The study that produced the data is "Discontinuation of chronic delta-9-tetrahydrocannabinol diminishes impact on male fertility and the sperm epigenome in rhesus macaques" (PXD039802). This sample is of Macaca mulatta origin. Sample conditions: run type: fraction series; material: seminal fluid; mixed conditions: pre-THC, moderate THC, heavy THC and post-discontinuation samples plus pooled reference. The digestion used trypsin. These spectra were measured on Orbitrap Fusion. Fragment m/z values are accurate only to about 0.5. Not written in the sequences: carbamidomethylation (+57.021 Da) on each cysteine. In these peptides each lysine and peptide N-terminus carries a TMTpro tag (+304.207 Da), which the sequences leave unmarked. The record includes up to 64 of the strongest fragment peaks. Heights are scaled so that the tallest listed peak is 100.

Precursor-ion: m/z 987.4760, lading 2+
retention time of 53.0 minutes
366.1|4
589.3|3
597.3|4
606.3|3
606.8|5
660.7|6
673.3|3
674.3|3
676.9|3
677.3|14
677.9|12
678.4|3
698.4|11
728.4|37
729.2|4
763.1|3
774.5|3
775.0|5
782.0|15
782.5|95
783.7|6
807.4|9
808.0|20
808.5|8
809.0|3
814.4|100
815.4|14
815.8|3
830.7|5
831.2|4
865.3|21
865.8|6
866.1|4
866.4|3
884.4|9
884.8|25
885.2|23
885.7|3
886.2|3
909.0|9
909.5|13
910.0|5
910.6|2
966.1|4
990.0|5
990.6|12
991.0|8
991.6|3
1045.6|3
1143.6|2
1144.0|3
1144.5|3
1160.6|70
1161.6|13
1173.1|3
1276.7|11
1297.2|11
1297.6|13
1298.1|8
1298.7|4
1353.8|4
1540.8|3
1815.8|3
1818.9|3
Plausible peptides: {"EYTPSYDPQPTESR": "65%"}
Neutral mass: 1972.937 Da
Annotated peaks: y7 814.4 | b7 1160.6 | y7 iso1 815.4 | b7 iso1 1161.6 | y11 1276.7 | b3 698.4 | b2 597.3 | y13 1540.8 | y5 589.3 | b6 1045.6